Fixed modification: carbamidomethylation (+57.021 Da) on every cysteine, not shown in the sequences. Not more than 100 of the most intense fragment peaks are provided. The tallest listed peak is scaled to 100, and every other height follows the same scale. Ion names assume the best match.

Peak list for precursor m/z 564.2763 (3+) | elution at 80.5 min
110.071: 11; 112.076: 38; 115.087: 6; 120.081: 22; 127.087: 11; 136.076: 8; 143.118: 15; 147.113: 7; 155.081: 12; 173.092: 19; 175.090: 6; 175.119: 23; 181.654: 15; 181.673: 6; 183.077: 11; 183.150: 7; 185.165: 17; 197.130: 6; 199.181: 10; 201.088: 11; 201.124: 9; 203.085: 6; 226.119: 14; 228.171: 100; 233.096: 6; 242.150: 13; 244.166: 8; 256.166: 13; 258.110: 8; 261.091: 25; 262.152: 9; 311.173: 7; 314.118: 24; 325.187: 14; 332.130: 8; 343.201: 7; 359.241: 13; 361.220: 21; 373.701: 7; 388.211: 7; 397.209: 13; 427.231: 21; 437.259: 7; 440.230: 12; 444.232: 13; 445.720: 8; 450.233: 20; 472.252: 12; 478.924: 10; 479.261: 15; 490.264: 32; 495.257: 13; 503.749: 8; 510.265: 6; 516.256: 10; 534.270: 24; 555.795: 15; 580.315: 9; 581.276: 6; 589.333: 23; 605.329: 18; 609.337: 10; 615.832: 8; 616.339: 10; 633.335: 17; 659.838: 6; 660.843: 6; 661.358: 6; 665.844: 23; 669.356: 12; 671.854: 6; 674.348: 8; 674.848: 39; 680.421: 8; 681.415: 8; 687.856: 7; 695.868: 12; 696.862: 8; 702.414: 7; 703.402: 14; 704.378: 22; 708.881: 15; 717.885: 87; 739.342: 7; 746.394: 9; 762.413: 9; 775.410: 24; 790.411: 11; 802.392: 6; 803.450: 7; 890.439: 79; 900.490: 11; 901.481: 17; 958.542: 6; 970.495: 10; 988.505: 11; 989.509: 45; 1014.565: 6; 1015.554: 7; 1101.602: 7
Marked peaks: 147.113: y1 +K; 397.209: y3 +SY; 534.270: y4 +H; 633.335: y5 +V; 704.378: y6 +A; 775.410: y7 +A; 388.211: y7++; 890.439: y8 +D; 445.720: y8++; 989.509: y9 +V; 495.257: y9++; 580.315: y11++ +GL; 615.832: y12++ +A; 201.088: b2 +EA; 332.130: b3 +M; 516.256: y4-H2O; 183.077: b2-H2O; 314.118: b3-H2O; 173.092: a2; 242.150: internal AGL; 258.110: internal EAG; 110.071: immonium H; 136.076: immonium Y; 616.339: y12++ iso1
Interpretation: EAMEAGLVDAAVHSYK [0.99]
Mods: none
Chemical formula: C73H115N19O25S
Monoisotopic mass: 1689.8032 Da
Mass error: +2.3 ppm
Bond coverage: 12 of 15
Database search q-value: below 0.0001
Neutral mass: 1689.807 Da

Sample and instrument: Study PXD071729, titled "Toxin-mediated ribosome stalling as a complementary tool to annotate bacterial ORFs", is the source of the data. Sample origin: Mycobacterium tuberculosis H37Rv. Cultures induced with anhydrotetracycline 36 h, labelled with azidohomoalanine 12 h; newly synthesized proteins captured on alkyne click-chemistry resin, on-column trypsin digestion; label-free LC-MS/MS on Orbitrap Eclipse. Digestion of the proteins employed trypsin. The instrument used was Orbitrap Eclipse.